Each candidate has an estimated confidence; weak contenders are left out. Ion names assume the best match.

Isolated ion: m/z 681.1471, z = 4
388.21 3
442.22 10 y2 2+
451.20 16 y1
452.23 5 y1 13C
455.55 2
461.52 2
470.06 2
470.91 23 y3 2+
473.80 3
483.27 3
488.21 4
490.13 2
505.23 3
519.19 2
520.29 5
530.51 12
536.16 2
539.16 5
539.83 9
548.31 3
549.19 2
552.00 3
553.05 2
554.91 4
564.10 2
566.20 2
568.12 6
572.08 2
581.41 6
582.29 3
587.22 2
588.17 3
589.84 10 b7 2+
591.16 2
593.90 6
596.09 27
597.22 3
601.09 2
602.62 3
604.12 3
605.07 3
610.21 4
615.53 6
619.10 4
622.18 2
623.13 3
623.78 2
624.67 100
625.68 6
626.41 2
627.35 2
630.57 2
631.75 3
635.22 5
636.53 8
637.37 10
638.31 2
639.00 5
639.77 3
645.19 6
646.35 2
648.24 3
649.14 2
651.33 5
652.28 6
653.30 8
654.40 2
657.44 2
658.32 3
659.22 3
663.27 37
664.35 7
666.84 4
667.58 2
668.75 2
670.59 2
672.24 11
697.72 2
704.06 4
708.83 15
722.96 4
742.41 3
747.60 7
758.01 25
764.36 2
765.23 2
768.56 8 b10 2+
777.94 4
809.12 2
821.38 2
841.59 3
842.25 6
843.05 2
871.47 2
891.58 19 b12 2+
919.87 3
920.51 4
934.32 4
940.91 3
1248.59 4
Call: (tmtpro)-VQFLEQEVEEFVGK(tmtpro)K(tmtpro)
P(correct): 90%
Modified residues: a TMTpro tag on the N-terminus, a TMTpro tag on K14 and a TMTpro tag on K15
Chemical formula: C107[13C]21H204N22[15N]6O35
Precursor error: +0.8 ppm
Share of listed intensity explained: 15%
Backbone bonds with an ion: 5 of 14
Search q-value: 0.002
Protein: BAG family molecular chaperone regulator 4 (Bag4, Q8CI61)
Position in protein: 390-404
Species: Mus musculus

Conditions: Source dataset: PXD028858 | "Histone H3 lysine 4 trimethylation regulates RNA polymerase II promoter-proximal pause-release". Species: Mus musculus. Sample details: strain: E14 embryonic stem cells, DPY30-mAID; material: cells; extract: immunoprecipitate; mixed conditions: vehicle (DMSO) 0 h and auxin 8 h; anti-RNA polymerase II and IgG control pull-downs. Proteolysis was carried out with trypsin. Note that the data were acquired on Orbitrap Fusion Lumos with CID fragmentation. The fragment scans are low resolution (about ±0.5 m/z).